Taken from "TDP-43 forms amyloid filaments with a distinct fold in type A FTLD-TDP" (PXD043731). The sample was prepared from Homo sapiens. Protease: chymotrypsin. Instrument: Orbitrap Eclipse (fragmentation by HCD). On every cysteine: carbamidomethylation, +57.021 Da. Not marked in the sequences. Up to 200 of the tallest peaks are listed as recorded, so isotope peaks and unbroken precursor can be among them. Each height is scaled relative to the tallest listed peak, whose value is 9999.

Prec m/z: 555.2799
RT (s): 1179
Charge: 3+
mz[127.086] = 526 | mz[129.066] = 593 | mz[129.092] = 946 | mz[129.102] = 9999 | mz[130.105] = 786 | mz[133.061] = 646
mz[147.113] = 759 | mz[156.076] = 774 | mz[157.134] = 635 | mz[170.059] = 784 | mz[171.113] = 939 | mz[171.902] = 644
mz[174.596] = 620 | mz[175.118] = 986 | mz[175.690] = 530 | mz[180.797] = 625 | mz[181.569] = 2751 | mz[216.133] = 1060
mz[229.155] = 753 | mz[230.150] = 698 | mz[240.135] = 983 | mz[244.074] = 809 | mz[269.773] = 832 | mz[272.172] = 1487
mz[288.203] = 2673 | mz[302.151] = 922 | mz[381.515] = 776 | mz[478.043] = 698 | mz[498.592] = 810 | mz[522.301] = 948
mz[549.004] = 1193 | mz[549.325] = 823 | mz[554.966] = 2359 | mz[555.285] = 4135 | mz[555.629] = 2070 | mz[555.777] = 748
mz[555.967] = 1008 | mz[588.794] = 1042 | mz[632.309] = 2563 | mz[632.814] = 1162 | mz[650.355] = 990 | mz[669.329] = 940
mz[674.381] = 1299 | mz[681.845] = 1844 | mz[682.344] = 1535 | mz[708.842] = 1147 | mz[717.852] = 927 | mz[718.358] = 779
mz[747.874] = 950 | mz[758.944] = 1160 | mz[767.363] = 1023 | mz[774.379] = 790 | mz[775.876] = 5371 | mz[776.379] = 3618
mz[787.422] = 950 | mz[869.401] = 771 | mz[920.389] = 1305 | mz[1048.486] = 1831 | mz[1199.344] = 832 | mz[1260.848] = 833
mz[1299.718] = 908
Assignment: IGMVSKKCNENDIR (prob. 99%)
PTMs: only the fixed ones
Molecular formula: C67H118N22O23S2
Monoisotopic mass: 1662.8182 Da
Matched intensity: 32%
Bond coverage: 9 of 13
Protein match: CUGBP Elav-like family member 2 (CELF2, O95319)
Protein positions: 136-149
Taxon: Homo sapiens
Measured neutral mass: 1662.818 Da
Specificity: one end was not made by the enzyme
Assigned peaks: 171.11 [b2]; 175.12 [y1]; 288.20 [y2]; 302.15 [b3]; 588.79 [y9++]; 632.31 [y10++]; 632.81 [y10++ isotope]; 681.85 [y11++]; 682.34 [y11++ isotope]; 767.36 [y13-NH3++]; 775.88 [y13++]; 776.38 [y13++ isotope]; 920.39 [y7]; 1048.49 [y8]